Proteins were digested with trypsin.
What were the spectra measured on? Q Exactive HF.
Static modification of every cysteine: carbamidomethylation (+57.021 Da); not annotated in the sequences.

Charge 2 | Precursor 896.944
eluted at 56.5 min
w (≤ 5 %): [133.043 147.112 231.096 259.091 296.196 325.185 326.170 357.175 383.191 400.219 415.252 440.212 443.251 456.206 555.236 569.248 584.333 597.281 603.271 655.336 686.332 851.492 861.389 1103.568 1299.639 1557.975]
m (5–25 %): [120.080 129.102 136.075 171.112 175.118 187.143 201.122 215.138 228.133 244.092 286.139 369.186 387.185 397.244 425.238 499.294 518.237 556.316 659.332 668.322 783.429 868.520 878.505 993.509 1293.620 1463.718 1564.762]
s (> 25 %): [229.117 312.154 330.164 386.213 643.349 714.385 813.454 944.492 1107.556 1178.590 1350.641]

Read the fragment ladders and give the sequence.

The precursor has m/z 896.944 and charge 2+, which gives a neutral mass of 1791.873 Da.

y ions: C-terminus first, starting mass water plus a proton (19.018):
y1 175.118: +156.100 = R
y3 386.213: +211.095 = a gap that could be N + P
y4 499.294: +113.081 = L/I
y5 556.316: +57.022 = G
y6 643.349: +87.033 = S
y7 714.385: +71.036 = A
y8 813.454: +99.069 = V
y9 944.492: +131.038 = M
y10 1107.556: +163.064 = Y
y11 1178.590: +71.034 = A
y12 1293.620: +115.030 = D
y13 1350.641: +57.021 = G
y14 1463.718: +113.077 = L/I
y15 1564.762: +101.044 = T
How far from the last y ion to MH+? 228.12 = a gap that could be D + L/I, or E + V

The b ladder begins at 1.007 (a proton) and is read from the N-terminus:
b2 229.117: +228.110 = a gap that could be D + L/I, or E + V, or M + P
b3 330.164: +101.047 = T
b4 443.251: +113.087 = L/I
b ion 686.332: +243.081 = a gap that could be D + Q, or E + N, or G + W

Sequence with mass gaps: (228.110 Da)TLGDAYMVASGL(211.095 Da)R. I and L are not distinguished.

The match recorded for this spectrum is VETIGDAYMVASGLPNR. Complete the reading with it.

228.110 = VE (calculated 228.111)
211.095 = PN (calculated 211.096)
Its calculated mass is 1791.883 Da, and the precursor gives 1791.873.

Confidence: confident, 99%
Peak annotations: Imm-Y at 136.075; internal IG at 171.112; y1 at 175.118; internal TI-CO at 187.143; a2 at 201.122; internal TI at 215.138; b2 at 229.117; internal ET at 231.096; internal GDA at 244.092; internal IGD at 286.139; b3-H2O at 312.154; internal LPN at 325.185; b3 at 330.164; internal IGDA at 357.175; y3-NH3 at 369.186; y3 at 386.213; internal TIGD at 387.185; a4 at 415.252; b4-H2O at 425.238; b4 at 443.251; y4 at 499.294; y5 at 556.316; b6-H2O at 597.281; y6 at 643.349; b7-H2O at 668.322; b7 at 686.332; y7 at 714.385; y8 at 813.454; y9 at 944.492; y10 at 1107.556; y11 at 1178.590; y12 at 1293.620; y13 at 1350.641; y14 at 1463.718; y15 at 1564.762